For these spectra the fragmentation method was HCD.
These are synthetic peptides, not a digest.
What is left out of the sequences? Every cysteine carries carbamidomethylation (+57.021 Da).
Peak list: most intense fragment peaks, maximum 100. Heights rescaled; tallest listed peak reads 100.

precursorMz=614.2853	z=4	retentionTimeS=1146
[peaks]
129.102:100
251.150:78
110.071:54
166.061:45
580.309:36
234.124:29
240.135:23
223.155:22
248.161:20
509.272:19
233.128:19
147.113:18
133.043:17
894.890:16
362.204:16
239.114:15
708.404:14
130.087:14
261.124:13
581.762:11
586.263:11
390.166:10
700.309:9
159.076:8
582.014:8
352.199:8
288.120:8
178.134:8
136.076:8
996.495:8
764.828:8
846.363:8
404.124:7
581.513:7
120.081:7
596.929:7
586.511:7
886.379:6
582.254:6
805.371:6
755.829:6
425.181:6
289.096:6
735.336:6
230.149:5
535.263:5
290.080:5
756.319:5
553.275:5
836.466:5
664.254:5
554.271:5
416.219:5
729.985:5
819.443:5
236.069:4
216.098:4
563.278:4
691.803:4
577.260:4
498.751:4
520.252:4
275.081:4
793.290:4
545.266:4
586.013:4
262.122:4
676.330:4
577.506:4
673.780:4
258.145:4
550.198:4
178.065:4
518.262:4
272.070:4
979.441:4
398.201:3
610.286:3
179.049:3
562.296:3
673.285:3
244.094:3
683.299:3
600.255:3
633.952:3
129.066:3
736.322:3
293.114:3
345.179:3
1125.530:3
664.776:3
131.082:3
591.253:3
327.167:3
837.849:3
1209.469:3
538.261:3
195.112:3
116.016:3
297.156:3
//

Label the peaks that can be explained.
147.113 y1, 248.161 y2, 362.204 y3, 509.272 y4, 580.309 y5, 708.404 y6, 836.466 y7, 996.495 y8, 498.751 y8++, 1125.530 y9, 563.278 y9++, 700.309 y11++, 764.828 y12++, 846.363 y13++, 894.890 y14++, 596.929 y14+++, 735.336 y18+++, 586.013 y19++++, 251.150 b2, 352.199 b3, 538.261 b5, 736.322 b18+++, 129.102 y1-H2O, 130.087 y1-NH3, 230.149 y2-H2O, 345.179 y3-NH3, 562.296 y5-H2O, 819.443 y7-NH3, 554.271 y9-H2O++, 755.829 y12-H2O++, 756.319 y12-NH3++, 837.849 y13-NH3++, 886.379 y14-NH3++, 520.252 b5-H2O, 223.155 a2, 131.082 internal-TG-CO, 159.076 internal-TG, 216.098 internal-NT, 233.128 internal-PY-CO, 239.114 internal-HT, 240.135 internal-EK-H2O, 244.094 internal-NE, 258.145 internal-EK, 261.124 internal-PY, 272.070 internal-EC-H2O, 275.081 internal-CN, 288.120 internal-TGE, 289.096 internal-CQ, 290.080 internal-EC, 293.114 internal-YE, 390.166 internal-PYE, 404.124 internal-ECN, 425.181 internal-HTGE, 518.262 internal-EKPY, 550.198 internal-PYEC, 110.071 immonium H, 120.081 immonium F, 133.043 immonium C(cam), 136.076 immonium Y, 586.263 y19++++ M+1, 586.511 y19++++ M+2

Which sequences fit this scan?
IHTGEKPYECNECQKAFNTK
Confidence: 99%